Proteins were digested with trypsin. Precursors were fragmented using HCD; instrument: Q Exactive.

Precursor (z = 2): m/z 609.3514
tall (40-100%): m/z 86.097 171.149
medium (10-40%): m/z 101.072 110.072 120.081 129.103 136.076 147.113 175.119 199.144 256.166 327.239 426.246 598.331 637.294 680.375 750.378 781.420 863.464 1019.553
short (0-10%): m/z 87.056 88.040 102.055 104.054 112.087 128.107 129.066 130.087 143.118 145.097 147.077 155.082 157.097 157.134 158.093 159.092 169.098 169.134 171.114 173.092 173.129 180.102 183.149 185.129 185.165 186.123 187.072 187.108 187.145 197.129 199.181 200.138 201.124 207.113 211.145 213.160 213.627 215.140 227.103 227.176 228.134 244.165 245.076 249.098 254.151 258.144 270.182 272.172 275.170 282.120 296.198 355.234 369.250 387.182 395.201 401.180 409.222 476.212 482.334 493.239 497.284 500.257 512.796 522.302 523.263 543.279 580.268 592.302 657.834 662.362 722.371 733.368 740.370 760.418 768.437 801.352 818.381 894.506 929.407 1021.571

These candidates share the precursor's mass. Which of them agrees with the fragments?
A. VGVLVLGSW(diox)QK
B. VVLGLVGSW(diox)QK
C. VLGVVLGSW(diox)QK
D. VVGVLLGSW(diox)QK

D; VVGVLLGSW(diox)QK. Looking at matched b and y ions, we get 9 for A, 9 for B, 9 for C and 11 for D.

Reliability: 90%
Labelled peaks: 86.097 -> immonium L/I; 101.072 -> immonium Q; 129.103 -> y1-H2O; 130.087 -> y1-NH3; 143.118 -> int. LG-CO; 147.113 -> y1; 157.097 -> int. VG; 159.092 -> immonium W; 171.114 -> int. LG; 171.149 -> a2; 185.165 -> int. VL-CO; 199.144 -> b2; 199.181 -> int. LL-CO; 213.160 -> int. VL; 227.176 -> int. LL; 256.166 -> b3; 258.144 -> y2-NH3; 270.182 -> int. GVL; 275.170 -> y2; 327.239 -> a4; 355.234 -> b4; 369.250 -> int. VGVL; 476.212 -> y3-NH3; 493.239 -> y3; 580.268 -> y4; 637.294 -> y5; 750.378 -> y6; 863.464 -> y7; 1019.553 -> y9